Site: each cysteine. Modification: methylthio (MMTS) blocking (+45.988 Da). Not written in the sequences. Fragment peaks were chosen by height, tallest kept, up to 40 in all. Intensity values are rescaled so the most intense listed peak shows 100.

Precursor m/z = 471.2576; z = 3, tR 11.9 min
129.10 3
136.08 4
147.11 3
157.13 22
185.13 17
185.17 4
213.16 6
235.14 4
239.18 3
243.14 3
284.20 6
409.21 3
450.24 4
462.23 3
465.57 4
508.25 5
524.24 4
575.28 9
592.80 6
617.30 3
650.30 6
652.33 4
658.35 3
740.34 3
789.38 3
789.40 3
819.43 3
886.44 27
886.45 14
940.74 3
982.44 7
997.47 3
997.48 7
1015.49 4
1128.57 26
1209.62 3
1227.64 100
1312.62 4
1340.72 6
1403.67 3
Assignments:
147.11: y1
409.21: y3
524.24: y4
652.33: y5
789.38: y6
886.44: y7
1015.49: y8
508.25: y8++
1128.57: y9
1227.64: y10
1340.72: y11
185.13: b2
284.20: b3
129.10: y1-H2O
997.47: y8-H2O
1209.62: y10-H2O
157.13: a2
185.17: internal LV-CO
213.16: internal LV
243.14: internal LE
740.34: internal PHKDFD
Suggested sequence: ALVLEPHKDFDK [99%]
Mods: none
Formula: C65H102N16O19
Monoisotopic mass: 1410.7507 Da
Error: +0.2 ppm
Share of listed intensity explained: 74%
Backbone bonds with an ion: 10 of 11
Source protein: Eukaryotic release factor 3, putative (Tb11.02.4030, Q385F3)
Protein positions: 652-663
Species: Trypanosoma brucei

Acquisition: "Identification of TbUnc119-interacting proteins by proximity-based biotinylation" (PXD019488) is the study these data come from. Species sampled: Trypanosoma brucei. The sample: strain: procyclic form; material: cells; genotype: N-terminal BioID2 fusion of TbUnc119 (3HA-BioID2-TbUnc119), cumate-inducible; treatment: proximity biotinylation bait: TbUnc119; extract: streptavidin affinity-purified biotinylated proteins, on-bead trypsin digest. Digestion of the proteins employed trypsin. MS instrument: TripleTOF 5600.